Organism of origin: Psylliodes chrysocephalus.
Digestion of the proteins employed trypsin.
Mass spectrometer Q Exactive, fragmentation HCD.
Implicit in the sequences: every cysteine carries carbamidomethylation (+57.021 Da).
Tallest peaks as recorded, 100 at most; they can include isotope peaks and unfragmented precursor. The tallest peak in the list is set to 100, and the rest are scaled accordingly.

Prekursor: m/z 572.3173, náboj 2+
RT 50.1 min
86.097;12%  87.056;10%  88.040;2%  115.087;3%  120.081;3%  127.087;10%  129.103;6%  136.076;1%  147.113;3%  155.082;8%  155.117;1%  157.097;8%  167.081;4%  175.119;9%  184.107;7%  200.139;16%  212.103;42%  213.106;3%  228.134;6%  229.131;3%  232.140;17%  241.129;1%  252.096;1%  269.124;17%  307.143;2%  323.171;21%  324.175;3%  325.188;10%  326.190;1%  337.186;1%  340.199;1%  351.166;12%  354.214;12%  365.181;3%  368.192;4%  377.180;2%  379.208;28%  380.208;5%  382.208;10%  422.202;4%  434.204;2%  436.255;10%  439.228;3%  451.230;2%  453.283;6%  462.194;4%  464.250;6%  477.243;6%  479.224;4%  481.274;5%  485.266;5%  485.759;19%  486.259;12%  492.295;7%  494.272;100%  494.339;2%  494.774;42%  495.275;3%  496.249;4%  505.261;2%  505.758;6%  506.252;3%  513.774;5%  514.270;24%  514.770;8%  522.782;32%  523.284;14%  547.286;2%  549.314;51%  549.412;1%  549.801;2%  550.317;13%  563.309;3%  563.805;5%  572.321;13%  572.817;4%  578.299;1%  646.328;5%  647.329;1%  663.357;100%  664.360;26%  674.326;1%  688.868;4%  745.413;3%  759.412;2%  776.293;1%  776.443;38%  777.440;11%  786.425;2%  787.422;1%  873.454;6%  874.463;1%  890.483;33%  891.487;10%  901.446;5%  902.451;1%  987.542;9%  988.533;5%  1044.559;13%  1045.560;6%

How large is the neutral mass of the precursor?
M = (m/z − 1.00728) × 2 = 1142.620 Da.

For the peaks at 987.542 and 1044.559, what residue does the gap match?
Here the gap is 57.017, a match for glycine (G) with its residue mass of 57.021.

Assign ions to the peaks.
m/z 175.12: y1
m/z 232.14: y2
m/z 379.21: y3
m/z 492.30: y4
m/z 549.31: y5
m/z 663.36: y6
m/z 776.44: y7
m/z 890.48: y8
m/z 987.54: y9
m/z 494.27: y9(2+)
m/z 1044.56: y10
m/z 522.78: y10(2+)
m/z 157.10: b2
m/z 368.19: b4
m/z 481.27: b5
m/z 646.33: y6-17
m/z 759.41: y7-17
m/z 873.45: y8-17
m/z 485.76: y9-17(2+)
m/z 514.27: y10-17(2+)
m/z 351.17: b4-17
m/z 464.25: b5-17
m/z 578.30: b6-17
m/z 129.10: a2
m/z 340.20: a4
m/z 453.28: a5
m/z 563.31: precursor-18(2+)
m/z 563.81: precursor-17(2+)
m/z 572.32: precursor(2+)
m/z 127.09: internal-GP-28
m/z 155.08: internal-GP
m/z 184.11: internal-PN-28
m/z 200.14: internal-NL-28
m/z 212.10: internal-PN
m/z 228.13: internal-NL
m/z 269.12: internal-GPN
m/z 325.19: internal-PNL
m/z 382.21: internal-GPNL
m/z 439.23: internal-PNLN
m/z 496.25: internal-PNLNG
m/z 86.10: imm(L/I)
m/z 87.06: imm(N)
m/z 120.08: imm(F)
m/z 213.11: internal-PN 13C
m/z 326.19: internal-PNL 13C
m/z 380.21: y3 13C
m/z 486.26: y9-17(2+) 13C
m/z 494.77: y9(2+) 13C
m/z 495.28: y9(2+) 13C2
m/z 514.77: y10-17(2+) 13C
m/z 523.28: y10(2+) 13C
m/z 550.32: y5 13C
m/z 647.33: y6-17 13C
m/z 664.36: y6 13C
m/z 777.44: y7 13C
m/z 874.46: y8-17 13C
m/z 891.49: y8 13C
m/z 1045.56: y10 13C

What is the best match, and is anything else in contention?
1. VGPNLNGLFGR, probability 99%

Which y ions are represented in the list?
y1, y2, y3, y4, y5, y6, y7, y8, y9 and y10.

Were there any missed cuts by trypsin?
It has none.

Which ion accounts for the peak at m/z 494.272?
At m/z 494.272 the ion is y9(2+), which denotes the last 9 residues (PNLNGLFGR), charge 2+.

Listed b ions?
b2, b4 and b5.